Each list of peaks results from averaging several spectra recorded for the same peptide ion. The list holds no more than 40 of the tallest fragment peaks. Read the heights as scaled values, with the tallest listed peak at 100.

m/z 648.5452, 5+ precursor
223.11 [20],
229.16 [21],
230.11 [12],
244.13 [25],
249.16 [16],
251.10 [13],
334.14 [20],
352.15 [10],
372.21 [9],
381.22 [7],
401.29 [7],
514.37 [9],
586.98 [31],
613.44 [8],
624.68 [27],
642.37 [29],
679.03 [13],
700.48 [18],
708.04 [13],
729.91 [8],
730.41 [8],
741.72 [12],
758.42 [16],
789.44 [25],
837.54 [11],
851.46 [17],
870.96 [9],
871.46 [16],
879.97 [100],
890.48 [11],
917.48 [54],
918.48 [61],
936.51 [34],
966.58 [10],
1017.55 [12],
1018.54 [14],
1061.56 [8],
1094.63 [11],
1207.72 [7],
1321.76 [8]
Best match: VRLTNGFEVTSYIGGEGHNLQEHSVILIR
Estimated probability: 99%
Competing matches: n/a
Modifications: none | Elemental formula: C143H228N42O44 | Explained intensity: 76% | Taxon: Escherichia coli | Stretches of unproven order: V1-E8, G15-E16, L27-R29
Matched peaks: 879.97 (y16++), 918.48 (b8 13C), 917.48 (b8), 936.51 (y17++), 586.98 (y16+++), 624.68 (y17+++), 223.11 (internal-SY-CO), 334.14 (internal-GFE), 700.48 (y6), 851.46 (y15++), 758.42 (y13++), 871.46 (y16-NH3++), 679.03 (y18+++), 251.10 (internal-SY), 708.04 (y19+++), 741.72 (y20+++), 837.54 (y7), 1094.63 (y9), 352.15 (internal-TSY), 966.58 (y8), 870.96 (y16-H2O++), 514.37 (y4), 1061.56 (y19++), 613.44 (y5), 1321.76 (y11), 730.41 (y12++ 13C), 729.91 (y12++), 1207.72 (y10), 401.29 (y3)

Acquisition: Source species: Escherichia coli. The data were collected using HCD fragmentation.